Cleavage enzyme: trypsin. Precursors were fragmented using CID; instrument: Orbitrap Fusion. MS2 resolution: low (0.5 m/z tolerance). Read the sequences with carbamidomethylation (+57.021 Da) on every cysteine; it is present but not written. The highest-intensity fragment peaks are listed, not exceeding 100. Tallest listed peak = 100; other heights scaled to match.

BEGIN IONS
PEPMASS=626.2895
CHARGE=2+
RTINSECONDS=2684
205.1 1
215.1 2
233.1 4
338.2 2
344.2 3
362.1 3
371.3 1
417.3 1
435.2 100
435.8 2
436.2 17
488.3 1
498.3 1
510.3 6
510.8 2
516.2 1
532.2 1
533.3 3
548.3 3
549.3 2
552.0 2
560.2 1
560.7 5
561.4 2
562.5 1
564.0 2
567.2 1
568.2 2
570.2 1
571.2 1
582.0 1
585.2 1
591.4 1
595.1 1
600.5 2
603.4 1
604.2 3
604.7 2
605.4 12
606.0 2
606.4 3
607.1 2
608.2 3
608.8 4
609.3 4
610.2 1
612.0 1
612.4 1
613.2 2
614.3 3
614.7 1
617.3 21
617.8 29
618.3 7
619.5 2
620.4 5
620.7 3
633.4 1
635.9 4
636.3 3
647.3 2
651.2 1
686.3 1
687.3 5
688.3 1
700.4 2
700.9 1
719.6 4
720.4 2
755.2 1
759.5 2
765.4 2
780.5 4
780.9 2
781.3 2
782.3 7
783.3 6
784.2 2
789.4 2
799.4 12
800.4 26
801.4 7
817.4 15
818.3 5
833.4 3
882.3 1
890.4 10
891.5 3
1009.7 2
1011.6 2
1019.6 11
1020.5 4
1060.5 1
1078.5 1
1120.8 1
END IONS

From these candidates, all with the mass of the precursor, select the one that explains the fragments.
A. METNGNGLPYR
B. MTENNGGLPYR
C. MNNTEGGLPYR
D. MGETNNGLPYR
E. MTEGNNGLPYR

E

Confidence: confident
Annotated peaks: 435.2 is y3; 548.3 is y4; 605.4 is y5; 719.6 is y6; 833.4 is y7; 890.4 is y8; 1019.6 is y9; 510.3 is y9++; 233.1 is b2; 362.1 is b3; 533.3 is b5; 817.4 is b8; 344.2 is b3-H2O; 687.3 is b7-NH3; 799.4 is b8-H2O; 800.4 is b8-NH3; 789.4 is a8; 617.3 is p-H2O++; 688.3 is b7-NH3 iso1; 801.4 is b8-NH3 iso1; 818.3 is b8 iso1; 891.5 is y8 iso1; 1020.5 is y9 iso1